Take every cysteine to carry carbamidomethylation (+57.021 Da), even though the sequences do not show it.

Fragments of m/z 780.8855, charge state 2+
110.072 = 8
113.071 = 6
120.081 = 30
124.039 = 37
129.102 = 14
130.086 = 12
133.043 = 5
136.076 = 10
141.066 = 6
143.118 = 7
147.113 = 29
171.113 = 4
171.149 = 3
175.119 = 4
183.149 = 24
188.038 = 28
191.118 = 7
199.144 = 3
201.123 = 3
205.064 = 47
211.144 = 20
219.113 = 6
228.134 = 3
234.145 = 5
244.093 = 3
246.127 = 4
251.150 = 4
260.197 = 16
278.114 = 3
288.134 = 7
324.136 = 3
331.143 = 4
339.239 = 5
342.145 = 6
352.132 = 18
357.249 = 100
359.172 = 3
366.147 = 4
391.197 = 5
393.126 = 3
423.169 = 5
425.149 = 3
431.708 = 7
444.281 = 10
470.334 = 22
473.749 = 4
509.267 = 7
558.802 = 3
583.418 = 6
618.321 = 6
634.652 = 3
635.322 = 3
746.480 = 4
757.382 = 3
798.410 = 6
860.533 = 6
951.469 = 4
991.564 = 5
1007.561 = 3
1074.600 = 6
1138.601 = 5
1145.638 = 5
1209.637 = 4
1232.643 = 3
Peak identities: 120.081 (immonium F); 129.102 (y1-H2O); 130.086 (y1-NH3); 136.076 (immonium Y); 141.066 (b2-CH4SO); 147.113 (y1); 183.149 (int LP-CO); 191.118 (int FA-CO); 205.064 (b2); 211.144 (int LP); 219.113 (int FA); 260.197 (y2); 278.114 (int NY); 288.134 (b3-CH4SO); 324.136 (a3); 339.239 (y3-H2O); 352.132 (b3); 357.249 (y3); 359.172 (b4-CH4SO); 366.147 (int M(+15.99)FA); 391.197 (int NYL); 393.126 (int M(+15.99)MN); 423.169 (b4); 470.334 (y4); 583.418 (y5); 746.480 (y6); 991.564 (y8); 1074.600 (y9-CH4SO); 1138.601 (y9); 1145.638 (y10-CH4SO); 1209.637 (y10)
Candidates, best first:
- GM(+15.99)FAM(+15.99)MNYLLPLK: more likely than not
- GM(+15.99)FAMM(+15.99)NYLLPLK: less likely
From protein: Phosphoenolpyruvate carboxykinase (ATP) (pckA, B6EGP7)
Position in protein: 214-226
Neutral mass: 1559.756 Da

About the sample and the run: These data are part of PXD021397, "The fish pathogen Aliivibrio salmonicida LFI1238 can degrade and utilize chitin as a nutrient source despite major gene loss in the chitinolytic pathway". Organism(s): Aliivibrio salmonicida LFI1238. Experimental condition: strain: LFI1238; medium: minimal medium with 1% beta-chitin as sole carbon source; time: mid-exponential phase. Digestion was done with trypsin. Setup: Q Exactive, HCD.